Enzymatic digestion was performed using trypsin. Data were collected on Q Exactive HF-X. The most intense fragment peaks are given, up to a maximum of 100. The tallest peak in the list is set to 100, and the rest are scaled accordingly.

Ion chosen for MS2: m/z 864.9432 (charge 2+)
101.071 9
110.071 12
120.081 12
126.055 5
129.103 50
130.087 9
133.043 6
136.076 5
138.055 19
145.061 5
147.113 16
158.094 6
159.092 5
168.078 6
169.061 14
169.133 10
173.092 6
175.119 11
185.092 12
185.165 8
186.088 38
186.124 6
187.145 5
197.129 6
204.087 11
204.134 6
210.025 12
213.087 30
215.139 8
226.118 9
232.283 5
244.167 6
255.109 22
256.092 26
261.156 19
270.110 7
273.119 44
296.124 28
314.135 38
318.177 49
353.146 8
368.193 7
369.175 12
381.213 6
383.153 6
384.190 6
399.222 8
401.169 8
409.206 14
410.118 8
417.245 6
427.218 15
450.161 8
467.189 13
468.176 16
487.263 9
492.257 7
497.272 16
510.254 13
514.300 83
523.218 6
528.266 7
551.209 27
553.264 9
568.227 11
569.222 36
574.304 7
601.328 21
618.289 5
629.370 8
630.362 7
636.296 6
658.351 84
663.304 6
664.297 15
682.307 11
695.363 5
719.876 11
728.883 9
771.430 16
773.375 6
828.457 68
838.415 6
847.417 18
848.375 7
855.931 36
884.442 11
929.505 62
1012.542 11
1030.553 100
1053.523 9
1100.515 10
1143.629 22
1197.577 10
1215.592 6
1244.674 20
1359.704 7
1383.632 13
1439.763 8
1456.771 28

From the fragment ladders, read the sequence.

The precursor ion at m/z 864.9432 carries charge 2+, so its neutral mass is 1727.872 Da.

y series, reading in from the C-terminus, initial value water plus a proton (19.018):
y1 147.113: +128.095 = K
y2 261.156: +114.043 = N
y3 318.177: +57.021 = G
y4 417.245: +99.068 = V
y5 514.300: +97.055 = P
y6 601.328: +87.028 = S
y7 658.351: +57.023 = G
y8 771.430: +113.079 = L/I
y9 828.457: +57.027 = G
y10 929.505: +101.048 = T
y11 1030.553: +101.048 = T
y12 1143.629: +113.076 = L/I
y13 1244.674: +101.045 = T
y14 1359.704: +115.030 = D
y15 1456.771: +97.067 = P
Delta mass, final y ion to intact peptide (MH+): 272.11 = a stretch of undetermined residues

Series: b; read from: N-terminus; start: a proton (1.007):
b2 186.088: +185.081 = a gap that could be A + N, or G + Q
b3 273.119: +87.031 = S
b ion 1215.592: +942.473 = a stretch of undetermined residues

These steps get as far as [gap 185.081]SPDTLTTGLGSPVGNK, leaving the gaps open. Mass does not tell L from I, so L stands for either.

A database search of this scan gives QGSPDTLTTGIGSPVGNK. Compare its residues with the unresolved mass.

185.081: QG, 185.080 by calculation
Total: 1727.869 Da calculated, 1727.872 Da from the precursor.

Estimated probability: 0.99
Peak identities: y1 at 147.113 | y2 at 261.156 | y3 at 318.177 | y4 at 417.245 | y5 at 514.300 | y6 at 601.328 | y7 at 658.351 | y8 at 771.430 | y9 at 828.457 | y10 at 929.505 | y11 at 1030.553 | y12 at 1143.629 | y13 at 1244.674 | y14 at 1359.704 | y15 at 1456.771 | y15^2 at 728.883 | b2 at 186.088 | b3 at 273.119 | b13 at 1215.592 | y1-18 at 129.103 | y1-17 at 130.087 | y5-17 at 497.272 | y11-18 at 1012.542 | y15-17 at 1439.763 | y15-18^2 at 719.876 | b2-18 at 168.078 | b2-17 at 169.061 | b3-18 at 255.109 | b3-17 at 256.092 | b4-17 at 353.146 | b5-18 at 467.189 | b5-17 at 468.176 | b6-18 at 568.227 | b6-17 at 569.222 | b7-17 at 682.307 | b11-18 at 1053.523 | b13-18 at 1197.577 | a1 at 101.071 | a2 at 158.094 | precursor-18^2 at 855.931 | int GS at 145.061 | int PV-28 at 169.133 | int SP at 185.092 | int TL-28 at 187.145 | int PV at 197.129 | int PD at 213.087 | int TL at 215.139 | int PDT-18 at 296.124 | int PDT at 314.135 | int PVGN at 368.193 | int SPDT at 401.169 | int PDTL at 427.218 | int PDTLT at 528.266